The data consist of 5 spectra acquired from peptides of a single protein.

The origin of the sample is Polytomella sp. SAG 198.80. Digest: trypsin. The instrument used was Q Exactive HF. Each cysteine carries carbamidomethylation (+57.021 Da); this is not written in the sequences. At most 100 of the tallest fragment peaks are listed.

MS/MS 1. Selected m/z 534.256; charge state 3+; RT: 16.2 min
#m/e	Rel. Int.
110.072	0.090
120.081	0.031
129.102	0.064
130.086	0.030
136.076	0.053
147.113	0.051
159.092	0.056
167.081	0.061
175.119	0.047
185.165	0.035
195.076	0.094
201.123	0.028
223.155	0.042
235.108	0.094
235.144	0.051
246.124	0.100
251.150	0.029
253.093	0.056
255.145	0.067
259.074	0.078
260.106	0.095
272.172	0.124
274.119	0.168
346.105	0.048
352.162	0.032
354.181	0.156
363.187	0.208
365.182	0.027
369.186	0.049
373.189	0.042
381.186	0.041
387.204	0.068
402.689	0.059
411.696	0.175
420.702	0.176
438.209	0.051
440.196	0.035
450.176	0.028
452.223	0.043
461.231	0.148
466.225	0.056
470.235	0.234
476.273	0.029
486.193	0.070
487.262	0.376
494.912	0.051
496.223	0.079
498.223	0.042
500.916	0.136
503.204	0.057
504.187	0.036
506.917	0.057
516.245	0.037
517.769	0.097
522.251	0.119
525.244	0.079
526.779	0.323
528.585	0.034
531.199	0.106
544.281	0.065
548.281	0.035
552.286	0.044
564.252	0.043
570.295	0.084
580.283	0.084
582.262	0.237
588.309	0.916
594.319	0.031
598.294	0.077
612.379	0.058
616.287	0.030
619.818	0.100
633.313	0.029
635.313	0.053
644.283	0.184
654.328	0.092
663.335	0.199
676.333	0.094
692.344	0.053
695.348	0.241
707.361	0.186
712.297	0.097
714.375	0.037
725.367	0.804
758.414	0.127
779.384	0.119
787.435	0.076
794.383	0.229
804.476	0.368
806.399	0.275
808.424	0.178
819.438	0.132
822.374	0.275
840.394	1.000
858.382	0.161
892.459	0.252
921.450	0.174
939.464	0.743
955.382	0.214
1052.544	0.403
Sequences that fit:
#1 QM[Oxidation]SWLVDHTTNPR, 99%
Identified fragments:
imm H	110.072
imm W	159.092
y1	175.119
internal SW-CO	246.124
internal DH	253.093
y2-NH3	255.145
b2-NH3	259.074
y2	272.172
internal SW	274.119
b3-NH3	346.105
internal VDH	352.162
y6-H2O++	354.181
y6++	363.187
y3-NH3	369.186
internal SWL	387.204
y7-H2O++	411.696
y7++	420.702
y8-H2O++	461.231
y8++	470.235
y4	487.262
b8-H2O++	498.223
y9-H2O++	517.769
y9++	526.779
p-NH3+++	528.585
b4-H2O	531.199
y5-H2O	570.295
y5	588.309
b5-CH4SO	598.294
y10++	619.818
b5-H2O	644.283
y11-H2O++	654.328
y11++	663.335
y6-H2O	707.361
y6	725.367
y7	840.394
b7-H2O	858.382
y8-H2O	921.450
y8	939.464
y9	1052.544

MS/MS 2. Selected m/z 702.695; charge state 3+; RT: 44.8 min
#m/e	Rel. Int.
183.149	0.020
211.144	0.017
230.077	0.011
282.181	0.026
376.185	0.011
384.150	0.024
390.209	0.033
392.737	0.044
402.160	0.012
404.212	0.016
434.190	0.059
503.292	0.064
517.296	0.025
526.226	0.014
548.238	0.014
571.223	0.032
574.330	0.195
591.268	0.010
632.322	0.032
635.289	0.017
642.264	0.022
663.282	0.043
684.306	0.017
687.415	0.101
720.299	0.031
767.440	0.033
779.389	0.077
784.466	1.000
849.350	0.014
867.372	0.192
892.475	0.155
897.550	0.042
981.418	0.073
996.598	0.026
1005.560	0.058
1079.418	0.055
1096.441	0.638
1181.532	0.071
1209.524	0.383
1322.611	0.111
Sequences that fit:
#1 DNPQAHGFGGDIIPLAIASGR, 99%
Identified fragments:
internal IP-CO	183.149
internal IP	211.144
b2	230.077
internal PLA	282.181
y4	390.209
y8++	392.737
b8++	434.190
y5	503.292
b5	526.226
y6	574.330
a6	635.289
b6	663.282
y7	687.415
b7	720.299
y8-NH3	767.440
y8	784.466
b8	867.372
y9	897.550
b10	981.418
b11-NH3	1079.418
b11	1096.441
a12	1181.532
b12	1209.524
b13	1322.611

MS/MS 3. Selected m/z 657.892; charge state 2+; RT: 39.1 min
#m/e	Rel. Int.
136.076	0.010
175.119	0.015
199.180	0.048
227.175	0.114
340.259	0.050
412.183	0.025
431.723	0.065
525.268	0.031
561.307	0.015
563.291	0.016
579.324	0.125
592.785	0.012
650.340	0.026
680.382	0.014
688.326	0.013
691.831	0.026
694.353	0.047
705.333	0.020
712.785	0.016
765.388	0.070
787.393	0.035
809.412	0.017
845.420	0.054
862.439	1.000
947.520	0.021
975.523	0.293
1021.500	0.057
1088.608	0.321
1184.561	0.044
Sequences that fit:
#1 ILILPADQIYR, 99%
Identified fragments:
imm Y	136.076
y1	175.119
a2	199.180
b2	227.175
b3	340.259
internal PADQ	412.183
y7++	431.723
internal PADQI	525.268
y4	579.324
internal PADQIY	688.326
y5	694.353
y6	765.388
y7-NH3	845.420
y7	862.439
y8	975.523
y9	1088.608

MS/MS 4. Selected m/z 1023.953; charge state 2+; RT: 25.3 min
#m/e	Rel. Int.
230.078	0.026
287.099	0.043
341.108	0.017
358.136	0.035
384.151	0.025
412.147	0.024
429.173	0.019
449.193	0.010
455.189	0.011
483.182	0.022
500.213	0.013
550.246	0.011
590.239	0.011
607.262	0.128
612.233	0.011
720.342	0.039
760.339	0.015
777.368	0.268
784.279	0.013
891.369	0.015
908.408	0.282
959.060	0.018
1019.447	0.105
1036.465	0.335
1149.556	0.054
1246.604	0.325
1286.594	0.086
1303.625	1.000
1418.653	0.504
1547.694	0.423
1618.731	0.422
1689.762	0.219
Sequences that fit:
#1 NDGAAAEDGPIQMGLGTNCR, 99%
Identified fragments:
b2	230.078
b3	287.099
b4-NH3	341.108
b4	358.136
b5-NH3	412.147
b5	429.173
y3	449.193
b6-NH3	483.182
b6	500.213
y4	550.246
y5-NH3	590.239
y5	607.262
b7-NH3	612.233
y6	720.342
y7-NH3	760.339
y7	777.368
b9-NH3	784.279
y8	908.408
y9-NH3	1019.447
y9	1036.465
y10	1149.556
y11	1246.604
y12-NH3	1286.594
y12	1303.625
y13	1418.653
y14	1547.694
y15	1618.731
y16	1689.762

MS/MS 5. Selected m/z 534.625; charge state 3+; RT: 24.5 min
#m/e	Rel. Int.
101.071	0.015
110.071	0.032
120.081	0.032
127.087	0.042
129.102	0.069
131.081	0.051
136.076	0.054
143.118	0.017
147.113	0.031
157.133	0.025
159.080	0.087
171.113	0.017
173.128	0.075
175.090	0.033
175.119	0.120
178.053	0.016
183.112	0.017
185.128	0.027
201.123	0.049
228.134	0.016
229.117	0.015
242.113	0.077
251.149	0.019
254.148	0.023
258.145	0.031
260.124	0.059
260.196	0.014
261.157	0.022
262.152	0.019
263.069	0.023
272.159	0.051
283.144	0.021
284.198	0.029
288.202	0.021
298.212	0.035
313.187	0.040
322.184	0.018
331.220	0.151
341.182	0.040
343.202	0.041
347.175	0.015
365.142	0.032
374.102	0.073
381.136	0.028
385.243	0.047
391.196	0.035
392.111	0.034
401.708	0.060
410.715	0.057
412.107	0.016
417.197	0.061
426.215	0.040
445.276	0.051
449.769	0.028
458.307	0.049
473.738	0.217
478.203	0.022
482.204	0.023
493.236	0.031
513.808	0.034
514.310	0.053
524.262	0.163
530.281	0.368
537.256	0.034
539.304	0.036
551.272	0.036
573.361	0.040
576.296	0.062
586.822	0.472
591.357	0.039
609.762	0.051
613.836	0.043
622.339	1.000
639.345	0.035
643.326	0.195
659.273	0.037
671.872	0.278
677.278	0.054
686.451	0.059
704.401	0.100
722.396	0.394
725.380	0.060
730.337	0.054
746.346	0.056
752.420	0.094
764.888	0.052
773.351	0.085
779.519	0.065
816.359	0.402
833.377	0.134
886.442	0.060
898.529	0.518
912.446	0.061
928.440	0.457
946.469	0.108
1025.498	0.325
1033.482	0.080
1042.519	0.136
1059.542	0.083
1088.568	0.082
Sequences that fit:
#1 SATVAIILGGGESDRR, 99%
Identified fragments:
a2	131.081
internal VA-CO	143.118
internal AI-CO	157.133
internal VA	171.113
internal TV-CO	173.128
y1	175.119
internal TV-H2O	183.112
internal AI	185.128
internal TV	201.123
internal LGG	228.134
b3-H2O	242.113
internal ATV-H2O	254.148
b3	260.124
internal ATV	272.159
internal VAI	284.198
internal AII	298.212
y2	331.220
b4-H2O	341.182
internal TVAI	385.243
y8++	417.197
y9++	473.738
y10++	530.281
y11++	586.822
y12++	622.339
y13++	671.872
y14++	722.396
y8-NH3	816.359
y8	833.377
y9	946.469
y10-NH3	1042.519
y10	1059.542

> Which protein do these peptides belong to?
glucose-1-phosphate adenylyltransferase (PPAR00522_LOCUS6179, A0A6U0V060, Polytomella parva).

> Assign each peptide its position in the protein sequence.
SATVAIILGGGESDRR (82-97), QMSWLVDHTTNPR (191-203), ILILPADQIYR (210-220), DNPQAHGFGGDIIPLAIASGR (335-355), NDGAAAEDGPIQMGLGTNCR (470-489).

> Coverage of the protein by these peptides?
81 of 545 residues covered (15%).